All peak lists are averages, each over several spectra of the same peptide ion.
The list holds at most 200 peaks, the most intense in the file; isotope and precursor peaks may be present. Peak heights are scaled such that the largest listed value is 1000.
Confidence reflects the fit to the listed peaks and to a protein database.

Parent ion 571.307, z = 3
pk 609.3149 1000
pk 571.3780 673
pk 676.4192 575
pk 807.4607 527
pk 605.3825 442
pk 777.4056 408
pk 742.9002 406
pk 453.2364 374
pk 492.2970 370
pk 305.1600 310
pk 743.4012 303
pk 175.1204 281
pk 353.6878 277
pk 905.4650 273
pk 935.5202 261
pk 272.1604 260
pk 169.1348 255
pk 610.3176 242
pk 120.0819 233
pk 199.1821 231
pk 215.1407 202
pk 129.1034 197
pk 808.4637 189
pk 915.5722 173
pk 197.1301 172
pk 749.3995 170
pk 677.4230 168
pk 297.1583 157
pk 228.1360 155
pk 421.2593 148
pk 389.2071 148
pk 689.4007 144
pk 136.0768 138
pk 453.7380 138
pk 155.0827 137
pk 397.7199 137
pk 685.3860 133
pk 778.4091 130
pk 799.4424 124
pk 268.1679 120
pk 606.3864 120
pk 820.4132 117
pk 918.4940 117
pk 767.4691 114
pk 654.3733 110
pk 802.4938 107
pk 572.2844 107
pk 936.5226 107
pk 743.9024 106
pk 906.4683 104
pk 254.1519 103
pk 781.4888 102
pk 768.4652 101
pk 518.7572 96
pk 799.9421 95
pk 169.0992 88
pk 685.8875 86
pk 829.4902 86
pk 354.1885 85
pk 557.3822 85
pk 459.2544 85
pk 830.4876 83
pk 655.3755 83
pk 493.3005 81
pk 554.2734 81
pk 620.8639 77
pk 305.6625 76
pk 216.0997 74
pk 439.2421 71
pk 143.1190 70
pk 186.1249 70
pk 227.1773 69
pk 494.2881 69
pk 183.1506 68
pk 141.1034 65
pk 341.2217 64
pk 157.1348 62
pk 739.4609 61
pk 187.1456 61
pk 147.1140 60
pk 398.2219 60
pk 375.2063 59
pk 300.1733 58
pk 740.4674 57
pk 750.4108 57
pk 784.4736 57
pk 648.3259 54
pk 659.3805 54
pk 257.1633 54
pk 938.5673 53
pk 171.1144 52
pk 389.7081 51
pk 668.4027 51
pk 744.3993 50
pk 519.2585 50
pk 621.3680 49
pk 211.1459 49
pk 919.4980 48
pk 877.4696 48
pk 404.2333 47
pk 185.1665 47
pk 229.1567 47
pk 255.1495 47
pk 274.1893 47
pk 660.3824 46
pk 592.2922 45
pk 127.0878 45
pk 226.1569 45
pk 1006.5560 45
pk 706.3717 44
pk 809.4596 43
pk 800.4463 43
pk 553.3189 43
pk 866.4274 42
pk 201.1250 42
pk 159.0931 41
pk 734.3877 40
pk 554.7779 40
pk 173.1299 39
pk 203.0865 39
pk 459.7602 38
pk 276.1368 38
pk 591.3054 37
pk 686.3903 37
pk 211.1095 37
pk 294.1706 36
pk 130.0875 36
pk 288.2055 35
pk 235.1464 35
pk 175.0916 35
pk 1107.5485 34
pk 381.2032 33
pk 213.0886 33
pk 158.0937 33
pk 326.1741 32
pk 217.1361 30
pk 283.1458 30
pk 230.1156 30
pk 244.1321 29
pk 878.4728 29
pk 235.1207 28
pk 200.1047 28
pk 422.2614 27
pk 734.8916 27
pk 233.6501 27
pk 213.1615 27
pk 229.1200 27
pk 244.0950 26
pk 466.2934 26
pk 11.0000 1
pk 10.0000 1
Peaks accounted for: 175.1204 (y1 +R), 274.1893 (y2 +V), 421.2593 (y3 +F), 492.2970 (y4 +A), 605.3825 (y5 +L), 676.4192 (y6 +A), 807.4607 (y7 +M), 404.2333 (y7++), 935.5202 (y8 +Q), 1006.5560 (y9 +A), 294.1706 (b2 +RH), 381.2032 (b3 +S), 494.2881 (b4 +L), 609.3149 (b5 +D), 305.1600 (b5++), 706.3717 (b6 +P), 353.6878 (b6++), 777.4056 (b7 +A), 389.2071 (b7++), 905.4650 (b8 +Q), 453.2364 (b8++), 518.7572 (b9++ +M), 1107.5485 (b10 +A), 554.2734 (b10++), 158.0937 (y1-NH3), 257.1633 (y2-NH3), 918.4940 (y8-NH3), 591.3054 (b5-H2O), 592.2922 (b5-NH3), 466.2934 (a4), 877.4696 (a8), 141.1034 (internal PA-CO), 169.0992 (internal PA), 173.1299 (internal SL-CO), 175.0916 (internal MA-CO), 200.1047 (internal AQ), 201.1250 (internal SL), 203.0865 (internal MA), 213.0886 (internal DP), 229.1200 (internal LD), 297.1583 (internal PAQ), 326.1741 (internal LDP), 120.0819 (imm. F), 305.6625 (b5++ M+1), 354.1885 (b6++ M+1), 389.7081 (b7++ M+1), 422.2614 (y3 M+1), 453.7380 (b8++ M+1), 493.3005 (y4 M+1), 519.2585 (b9++ M+1), 554.7779 (b10++ M+1), 606.3864 (y5 M+1), 610.3176 (b5 M+1), 677.4230 (y6 M+1), 778.4091 (b7 M+1), 808.4637 (y7 M+1), 809.4596 (y7 M+2), 878.4728 (a8 M+1), 906.4683 (b8 M+1), 919.4980 (y8-NH3 M+1), 936.5226 (y8 M+1)
Suggested sequence: RHSLDPAQMALAFVR
Probability: 0.99
Next best: none found
PTMs: none; Residues the ladder does not order: R1-H2

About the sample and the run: The origin of the sample is Escherichia coli. Fragmentation by HCD.